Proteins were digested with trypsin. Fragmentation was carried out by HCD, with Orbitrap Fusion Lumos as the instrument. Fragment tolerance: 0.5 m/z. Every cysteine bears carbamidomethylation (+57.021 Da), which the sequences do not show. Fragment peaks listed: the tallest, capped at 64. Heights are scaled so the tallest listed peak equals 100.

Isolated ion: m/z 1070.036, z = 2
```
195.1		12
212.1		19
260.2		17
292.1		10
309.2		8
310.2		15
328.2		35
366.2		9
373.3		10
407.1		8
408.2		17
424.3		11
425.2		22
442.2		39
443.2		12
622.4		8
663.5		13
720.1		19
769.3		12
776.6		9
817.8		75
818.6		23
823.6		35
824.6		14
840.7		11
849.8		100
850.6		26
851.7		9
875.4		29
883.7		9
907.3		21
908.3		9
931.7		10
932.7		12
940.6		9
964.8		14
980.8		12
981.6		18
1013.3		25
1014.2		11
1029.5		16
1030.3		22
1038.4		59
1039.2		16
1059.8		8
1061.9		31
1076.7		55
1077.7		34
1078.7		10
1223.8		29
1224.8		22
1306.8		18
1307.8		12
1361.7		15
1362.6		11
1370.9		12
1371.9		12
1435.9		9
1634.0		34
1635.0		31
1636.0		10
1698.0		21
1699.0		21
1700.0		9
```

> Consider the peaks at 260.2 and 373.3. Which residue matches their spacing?
Peak-to-peak difference 113.1; matches leucine or isoleucine (L/I), residue mass 113.1.

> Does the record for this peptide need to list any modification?
Yes; oxidation on M8.

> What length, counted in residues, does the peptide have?
18 residues long.

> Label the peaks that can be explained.
mz,ion
260.2,y2
373.3,y3
823.6,y7
1076.7,y9
1223.8,y10
1370.9,y11
1698.0,y14
849.8,y14²⁺
907.3,y15²⁺
964.8,y16²⁺
1013.3,y17²⁺
212.1,b2
442.2,b4
769.3,b7
940.6,b16²⁺
840.7,y14-H2O²⁺
195.1,b2-NH3
309.2,b3-H2O
310.2,b3-NH3
424.3,b4-H2O
425.2,b4-NH3
622.4,b6-H2O
443.2,b4 13C
824.6,y7 13C
1077.7,y9 13C
1224.8,y10 13C
1371.9,y11 13C
1699.0,y14 13C

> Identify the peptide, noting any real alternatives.
NPDDPTEM[Oxidation]FPRPPQQILK
Chance of being right: 99%